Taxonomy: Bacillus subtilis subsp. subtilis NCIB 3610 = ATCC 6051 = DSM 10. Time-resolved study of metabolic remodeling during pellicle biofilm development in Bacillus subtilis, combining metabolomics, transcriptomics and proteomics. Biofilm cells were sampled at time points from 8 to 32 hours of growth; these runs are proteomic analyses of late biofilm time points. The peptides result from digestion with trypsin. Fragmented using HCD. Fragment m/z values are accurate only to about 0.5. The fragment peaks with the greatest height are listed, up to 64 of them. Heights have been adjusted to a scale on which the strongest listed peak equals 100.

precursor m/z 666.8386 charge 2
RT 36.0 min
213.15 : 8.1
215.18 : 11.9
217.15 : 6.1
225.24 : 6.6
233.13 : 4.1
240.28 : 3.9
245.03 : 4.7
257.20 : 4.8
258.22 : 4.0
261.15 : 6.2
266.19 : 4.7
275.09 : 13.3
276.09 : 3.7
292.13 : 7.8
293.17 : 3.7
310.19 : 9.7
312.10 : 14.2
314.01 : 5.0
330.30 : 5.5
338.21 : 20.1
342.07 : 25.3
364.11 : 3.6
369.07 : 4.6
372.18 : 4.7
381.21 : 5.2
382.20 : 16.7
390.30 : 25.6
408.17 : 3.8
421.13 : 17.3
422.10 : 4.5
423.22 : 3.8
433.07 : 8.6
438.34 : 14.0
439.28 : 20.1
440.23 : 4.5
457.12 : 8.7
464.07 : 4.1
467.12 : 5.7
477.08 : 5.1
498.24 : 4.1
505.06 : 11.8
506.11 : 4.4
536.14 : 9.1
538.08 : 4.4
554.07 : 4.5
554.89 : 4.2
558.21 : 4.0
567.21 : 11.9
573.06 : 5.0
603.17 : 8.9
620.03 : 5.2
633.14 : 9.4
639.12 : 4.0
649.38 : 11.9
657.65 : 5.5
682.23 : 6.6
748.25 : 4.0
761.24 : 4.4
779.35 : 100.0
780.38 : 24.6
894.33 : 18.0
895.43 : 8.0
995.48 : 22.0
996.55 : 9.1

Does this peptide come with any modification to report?
Yes, namely cyclisation to pyroglutamate on the N-terminus.

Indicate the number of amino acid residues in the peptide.
A total of 11 residues.

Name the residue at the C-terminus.
Lysine (K).

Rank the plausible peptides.
[-17.0265]-QLLTDPDEYKK, 99%

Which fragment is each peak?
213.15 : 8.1 ?
215.18 : 11.9 ?
217.15 : 6.1 ?
225.24 : 6.6 b2
233.13 : 4.1 ?
240.28 : 3.9 ?
245.03 : 4.7 ?
257.20 : 4.8 y2-H2O
258.22 : 4.0 ?
261.15 : 6.2 ?
266.19 : 4.7 ?
275.09 : 13.3 y2
276.09 : 3.7 ?
292.13 : 7.8 ?
293.17 : 3.7 ?
310.19 : 9.7 a3
312.10 : 14.2 ?
314.01 : 5.0 ?
330.30 : 5.5 ?
338.21 : 20.1 b3
342.07 : 25.3 ?
364.11 : 3.6 ?
369.07 : 4.6 ?
372.18 : 4.7 ?
381.21 : 5.2 ?
382.20 : 16.7 ?
390.30 : 25.6 y6++
408.17 : 3.8 ?
421.13 : 17.3 b4-H2O or y3-NH3
422.10 : 4.5 ?
423.22 : 3.8 ?
433.07 : 8.6 ?
438.34 : 14.0 y3
439.28 : 20.1 b4
440.23 : 4.5 b4 isotope
457.12 : 8.7 ?
464.07 : 4.1 ?
467.12 : 5.7 ?
477.08 : 5.1 ?
498.24 : 4.1 y8++
505.06 : 11.8 ?
506.11 : 4.4 ?
536.14 : 9.1 b5-H2O
538.08 : 4.4 ?
554.07 : 4.5 ?
554.89 : 4.2 ?
558.21 : 4.0 ?
567.21 : 11.9 y4
573.06 : 5.0 ?
603.17 : 8.9 ?
620.03 : 5.2 ?
633.14 : 9.4 ?
639.12 : 4.0 ?
649.38 : 11.9 ?
657.65 : 5.5 ?
682.23 : 6.6 y5
748.25 : 4.0 b7-H2O
761.24 : 4.4 ?
779.35 : 100.0 y6
780.38 : 24.6 y6 isotope
894.33 : 18.0 y7
895.43 : 8.0 ?
995.48 : 22.0 y8
996.55 : 9.1 y8 isotope